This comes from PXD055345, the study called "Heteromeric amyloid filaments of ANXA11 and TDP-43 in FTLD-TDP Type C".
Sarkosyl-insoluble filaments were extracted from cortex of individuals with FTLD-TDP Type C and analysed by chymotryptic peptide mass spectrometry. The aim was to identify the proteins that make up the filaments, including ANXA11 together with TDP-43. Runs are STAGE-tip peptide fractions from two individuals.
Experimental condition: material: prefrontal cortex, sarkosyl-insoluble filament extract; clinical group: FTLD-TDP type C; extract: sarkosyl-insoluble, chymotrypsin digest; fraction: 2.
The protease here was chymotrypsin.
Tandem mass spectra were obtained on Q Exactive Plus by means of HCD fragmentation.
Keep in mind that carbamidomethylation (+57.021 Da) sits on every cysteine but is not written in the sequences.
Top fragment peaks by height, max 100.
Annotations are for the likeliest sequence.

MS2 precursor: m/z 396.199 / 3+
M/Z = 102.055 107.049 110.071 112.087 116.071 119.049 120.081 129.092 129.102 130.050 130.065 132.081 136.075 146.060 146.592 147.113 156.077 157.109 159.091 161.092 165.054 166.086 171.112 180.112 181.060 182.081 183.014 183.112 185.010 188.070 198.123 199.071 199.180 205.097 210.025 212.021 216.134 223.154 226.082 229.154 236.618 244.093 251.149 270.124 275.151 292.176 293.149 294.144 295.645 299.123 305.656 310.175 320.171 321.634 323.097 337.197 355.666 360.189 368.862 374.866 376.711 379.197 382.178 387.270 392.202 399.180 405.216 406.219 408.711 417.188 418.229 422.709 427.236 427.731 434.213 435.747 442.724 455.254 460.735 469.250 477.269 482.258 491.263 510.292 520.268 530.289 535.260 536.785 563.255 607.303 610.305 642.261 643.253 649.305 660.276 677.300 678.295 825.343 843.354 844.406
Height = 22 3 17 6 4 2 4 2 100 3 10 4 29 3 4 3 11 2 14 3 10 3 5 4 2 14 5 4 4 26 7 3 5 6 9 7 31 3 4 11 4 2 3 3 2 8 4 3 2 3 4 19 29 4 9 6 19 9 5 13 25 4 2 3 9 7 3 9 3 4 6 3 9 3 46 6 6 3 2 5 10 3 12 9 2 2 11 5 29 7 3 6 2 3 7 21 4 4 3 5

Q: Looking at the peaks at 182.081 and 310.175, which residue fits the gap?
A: The two peaks differ by 128.094; this matches lysine (K), residue mass 128.095.

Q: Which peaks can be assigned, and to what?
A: 182.081 -> y1 +Y, 310.175 -> y2 +K, 510.292 -> y4 +LS, 320.171 -> b2 +RY, 434.213 -> b3 +N, 563.255 -> b4 +E, 677.300 -> b5 +N, 293.149 -> y2-NH3, 379.197 -> y3-H2O, 607.303 -> y5-NH3, 417.188 -> b3-NH3, 660.276 -> b5-NH3, 292.176 -> a2, 406.219 -> a3, 535.260 -> a4, 649.305 -> a5, 102.055 -> imm. E, 112.087 -> imm. R-NH3, 136.075 -> imm. Y

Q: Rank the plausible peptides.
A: RYNENLSKY
Confidence: confident, 99%

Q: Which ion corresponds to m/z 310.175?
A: The peak at m/z 310.175 is assigned to y2, which represents the last 2 residues (KY), charge 1+.

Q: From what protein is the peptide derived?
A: Citron Rho-interacting kinase (CIT, O14578), residues 1714 to 1722.

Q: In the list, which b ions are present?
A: b2, b3, b4 and b5.